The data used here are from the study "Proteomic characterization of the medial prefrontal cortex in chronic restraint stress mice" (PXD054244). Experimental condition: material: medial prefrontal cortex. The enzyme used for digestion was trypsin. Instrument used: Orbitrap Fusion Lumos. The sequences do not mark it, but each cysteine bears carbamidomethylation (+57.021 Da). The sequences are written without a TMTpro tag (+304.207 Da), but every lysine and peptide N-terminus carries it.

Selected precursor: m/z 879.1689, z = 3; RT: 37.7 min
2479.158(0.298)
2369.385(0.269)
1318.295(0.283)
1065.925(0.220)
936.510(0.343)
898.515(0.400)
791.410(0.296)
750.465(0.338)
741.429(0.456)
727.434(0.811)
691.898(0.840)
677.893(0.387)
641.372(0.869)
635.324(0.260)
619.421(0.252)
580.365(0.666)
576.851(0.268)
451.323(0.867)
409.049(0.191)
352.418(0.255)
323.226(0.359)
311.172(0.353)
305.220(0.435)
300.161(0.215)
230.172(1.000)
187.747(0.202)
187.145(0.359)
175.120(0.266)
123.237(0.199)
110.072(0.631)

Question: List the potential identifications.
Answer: DKTAQETVQEGIFEK - 99%

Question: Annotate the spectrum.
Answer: y1 451.323, y2 580.365, y3 727.434, y9++ 677.893, b5++ 576.851, b6++ 641.372, b7++ 691.898, b8++ 741.429